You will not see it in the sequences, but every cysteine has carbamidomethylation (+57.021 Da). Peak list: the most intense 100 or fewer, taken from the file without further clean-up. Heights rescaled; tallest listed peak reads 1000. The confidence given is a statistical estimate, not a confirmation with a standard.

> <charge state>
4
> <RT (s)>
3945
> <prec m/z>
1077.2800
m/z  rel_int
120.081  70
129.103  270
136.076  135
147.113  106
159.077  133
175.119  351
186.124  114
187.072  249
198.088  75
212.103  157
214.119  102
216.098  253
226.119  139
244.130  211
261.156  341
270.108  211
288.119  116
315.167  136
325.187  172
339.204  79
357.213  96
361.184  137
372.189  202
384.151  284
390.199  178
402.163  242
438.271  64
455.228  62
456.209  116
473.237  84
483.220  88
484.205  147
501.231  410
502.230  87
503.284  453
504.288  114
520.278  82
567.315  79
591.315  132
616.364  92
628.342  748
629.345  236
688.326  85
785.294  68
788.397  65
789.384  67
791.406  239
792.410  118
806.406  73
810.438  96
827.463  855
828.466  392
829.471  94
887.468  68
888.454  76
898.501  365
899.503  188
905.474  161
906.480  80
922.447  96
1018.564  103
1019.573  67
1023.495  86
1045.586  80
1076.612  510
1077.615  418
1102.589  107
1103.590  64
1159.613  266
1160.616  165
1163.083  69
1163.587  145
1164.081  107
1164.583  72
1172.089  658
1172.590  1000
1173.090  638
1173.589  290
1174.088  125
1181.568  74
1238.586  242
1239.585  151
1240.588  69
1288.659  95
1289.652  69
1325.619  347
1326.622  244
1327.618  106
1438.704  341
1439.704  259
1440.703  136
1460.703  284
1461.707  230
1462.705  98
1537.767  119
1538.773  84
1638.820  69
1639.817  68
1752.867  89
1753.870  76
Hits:
1) HETTFNSIM(+15.99)KCDVDIRKDLYANTVLSGGTTMYPGIADR 90%
Mods: oxidation on M9 | Formula: C184H293N51O62S3 | Intensity explained: 44% | Order taken from the database: H1-R16, K17-A21, G28-T29, P33-I35, A36-D37
Identified fragments: y1 +R (175.119), y3 +AD (361.184), y6 +PGI (628.342), y7 +Y (791.406), y8 +M (922.447), y9 +T (1023.495), y11 +GT (1181.568), y12 +G (1238.586), y13 +S (1325.619), y14 +L (1438.704), y15 +V (1537.767), y16 +T (1638.820), y17 +N (1752.867), y22 2+ (1172.089), y22-H2O 2+ (1163.083), int(GGT-H2O) (198.088), int(GGT) (216.098), int(NSI) (315.167), int(PGIA) (339.204), int(KDL) (357.213), int(KDLY) (520.278), Imm-F (120.081), Imm-Y (136.076), y6 iso1 (629.345), y7 iso1 (792.410), y22-H2O 2+ iso1 (1163.587), y22-H2O 2+ iso2 (1164.081), y22-H2O 2+ iso3 (1164.583), y22 2+ iso1 (1172.590), y22 2+ iso2 (1173.090), y22 2+ iso3 (1173.589), y12 iso1 (1239.585), y12 iso2 (1240.588), y13 iso1 (1326.622), y13 iso2 (1327.618), y14 iso1 (1439.704), y14 iso2 (1440.703), y15 iso1 (1538.773), y16 iso1 (1639.817), y17 iso1 (1753.870)

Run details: The sample was obtained from Homo sapiens. MS/MS fragmentation: HCD.